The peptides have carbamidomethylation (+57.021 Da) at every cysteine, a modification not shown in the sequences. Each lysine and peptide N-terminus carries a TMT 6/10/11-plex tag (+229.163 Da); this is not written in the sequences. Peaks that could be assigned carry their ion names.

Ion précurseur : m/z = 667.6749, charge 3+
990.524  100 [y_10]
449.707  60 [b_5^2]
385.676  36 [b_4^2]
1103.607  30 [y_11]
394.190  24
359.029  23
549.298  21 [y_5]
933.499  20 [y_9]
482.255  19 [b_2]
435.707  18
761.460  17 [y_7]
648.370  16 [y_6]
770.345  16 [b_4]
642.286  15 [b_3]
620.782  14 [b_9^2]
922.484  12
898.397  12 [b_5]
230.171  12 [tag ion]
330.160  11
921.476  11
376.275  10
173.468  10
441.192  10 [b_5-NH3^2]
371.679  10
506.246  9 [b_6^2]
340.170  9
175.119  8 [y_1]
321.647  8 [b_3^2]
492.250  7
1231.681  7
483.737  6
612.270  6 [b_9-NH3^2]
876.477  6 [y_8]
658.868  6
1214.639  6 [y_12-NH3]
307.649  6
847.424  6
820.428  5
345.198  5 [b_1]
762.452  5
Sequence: DHCQQIGGDLVSVTSR - 0.99
Bond coverage: 12 of 15
Neutral mass: 2000.003 Da
Residues whose order the peaks leave open: S12-S15

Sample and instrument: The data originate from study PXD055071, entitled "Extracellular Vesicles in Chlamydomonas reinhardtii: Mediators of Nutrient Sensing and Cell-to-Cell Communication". Sampled organism(s): Chlamydomonas reinhardtii. Sample conditions: material: extracellular vesicles from culture medium. Proteins were subjected to digestion with trypsin. The instrument was Orbitrap Fusion, and the fragmentation method was HCD.